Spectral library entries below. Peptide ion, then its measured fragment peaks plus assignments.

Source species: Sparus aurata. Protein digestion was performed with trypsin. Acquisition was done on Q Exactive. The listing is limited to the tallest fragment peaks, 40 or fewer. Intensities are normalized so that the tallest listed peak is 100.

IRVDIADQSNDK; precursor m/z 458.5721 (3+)
(101.071, 18) immonium Q;
(102.055, 19);
(110.071, 8);
(129.102, 43) y1-H2O;
(130.086, 13) y1-NH3;
(136.075, 12);
(141.065, 8);
(147.112, 23) y1;
(155.081, 13);
(157.096, 10);
(157.133, 15);
(159.075, 13);
(173.091, 46);
(175.118, 17);
(185.127, 11);
(187.070, 13);
(201.086, 59);
(201.122, 8);
(215.138, 8);
(232.139, 12);
(244.164, 11);
(253.164, 9) b2-NH3;
(262.138, 11) y2;
(285.190, 9);
(314.169, 9);
(376.180, 9) y3;
(402.243, 16);
(463.211, 28) y4;
(484.285, 100) b4;
(531.285, 31);
(574.242, 17) y5-NH3;
(591.270, 11) y5;
(597.368, 54) b5;
(602.321, 75);
(607.816, 7);
(668.404, 13) b6;
(706.295, 26) y6;
(715.405, 51);
(730.415, 7);
(783.430, 7) b7
Conf.: high

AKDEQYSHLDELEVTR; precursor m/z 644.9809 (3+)
(136.075, 28) immonium Y;
(147.112, 37);
(160.078, 21);
(169.096, 25);
(173.127, 13) VT-CO internal;
(175.118, 33) y1;
(183.112, 13) b2-NH3;
(200.138, 29) b2;
(201.122, 16) VT internal;
(205.099, 15);
(245.075, 25) DE internal;
(248.159, 12);
(300.136, 35);
(367.195, 22);
(373.133, 25) DEQ internal;
(375.232, 21) y3;
(466.214, 16);
(480.212, 15) b8(2+);
(487.248, 37) y4-NH3;
(504.274, 21) y4;
(556.287, 22) y9(2+);
(579.309, 40);
(588.296, 13);
(599.802, 13) y10(2+);
(617.358, 28) y5;
(621.297, 16) y15(3+);
(663.327, 15);
(675.326, 33);
(736.851, 20) y12-NH3(2+);
(746.402, 33) y6;
(809.884, 17) y13(2+);
(861.425, 100) y7;
(867.397, 82) y14(2+);
(876.436, 42);
(927.468, 23);
(974.509, 58) y8;
(989.521, 21);
(1060.556, 24);
(1111.568, 23) y9;
(1198.597, 29) y10
Conf.: high

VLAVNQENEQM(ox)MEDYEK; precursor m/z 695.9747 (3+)
(147.112, 37) y1;
(175.118, 23);
(185.164, 100) a2;
(213.159, 89) b2;
(215.138, 20);
(219.148, 30);
(226.081, 22) EN-H2O internal;
(240.097, 19);
(243.108, 26) NQ internal;
(244.092, 17) EN internal;
(246.126, 72);
(258.144, 23) y2-H2O;
(274.121, 19);
(276.154, 20) y2;
(284.195, 71) b3;
(361.185, 18);
(372.150, 20) NQE internal;
(373.218, 44);
(383.263, 16) b4;
(439.217, 31) y3;
(445.239, 78);
(504.258, 37);
(554.243, 33) y4;
(573.277, 22);
(617.341, 30);
(620.317, 17);
(646.810, 29);
(658.338, 17);
(683.284, 54) y5;
(754.402, 46) b7;
(814.325, 74) y6;
(868.442, 42) b8;
(917.472, 18);
(945.365, 64);
(961.360, 19) y7;
(971.452, 23);
(1056.398, 18);
(1070.523, 17);
(1116.563, 20);
(1145.547, 31)
Conf.: high